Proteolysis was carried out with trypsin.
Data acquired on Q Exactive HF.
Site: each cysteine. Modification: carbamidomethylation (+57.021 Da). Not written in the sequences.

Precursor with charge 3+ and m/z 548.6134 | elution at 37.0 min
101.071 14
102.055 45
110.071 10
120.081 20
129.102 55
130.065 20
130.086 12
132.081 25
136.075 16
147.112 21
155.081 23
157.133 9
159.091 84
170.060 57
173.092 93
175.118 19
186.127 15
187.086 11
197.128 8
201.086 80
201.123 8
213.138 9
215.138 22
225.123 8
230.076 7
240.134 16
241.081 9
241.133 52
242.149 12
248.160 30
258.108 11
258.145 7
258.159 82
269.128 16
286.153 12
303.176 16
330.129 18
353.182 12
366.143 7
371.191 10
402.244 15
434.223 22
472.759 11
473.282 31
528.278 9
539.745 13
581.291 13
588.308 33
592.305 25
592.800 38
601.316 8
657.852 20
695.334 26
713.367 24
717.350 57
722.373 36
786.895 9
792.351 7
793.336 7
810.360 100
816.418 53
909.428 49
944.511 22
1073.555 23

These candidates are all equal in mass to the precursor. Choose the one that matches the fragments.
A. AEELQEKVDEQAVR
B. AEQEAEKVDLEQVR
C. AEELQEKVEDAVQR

Answer: C
Matches among the b and y ions: 13 for A, 5 for B and 16 for C.

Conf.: firm
Peak labels: 101.07 (imm Q), 102.06 (imm E), 173.09 (a2), 175.12 (y1), 201.09 (b2), 286.15 (y2-17), 303.18 (y2), 330.13 (b3), 353.18 (int ELQ-18), 371.19 (int ELQ), 402.24 (y3), 472.76 (y8(2+)), 473.28 (y4), 528.28 (y9-18(2+)), 588.31 (y5), 592.31 (y10-18(2+)), 592.80 (y10-17(2+)), 601.32 (y10(2+)), 657.85 (y11(2+)), 713.37 (y12-18(2+)), 717.35 (y6), 722.37 (y12(2+)), 786.90 (y13(2+)), 816.42 (y7), 944.51 (y8), 1073.56 (y9)
Another precursor seems to contribute: WVDNFGETK/2 at m/z 548.26, with 147.11 (y1), 248.16 (y2), 434.22 (y4), 581.29 (y5), 695.33 (y6), 810.36 (y7), 909.43 (y8)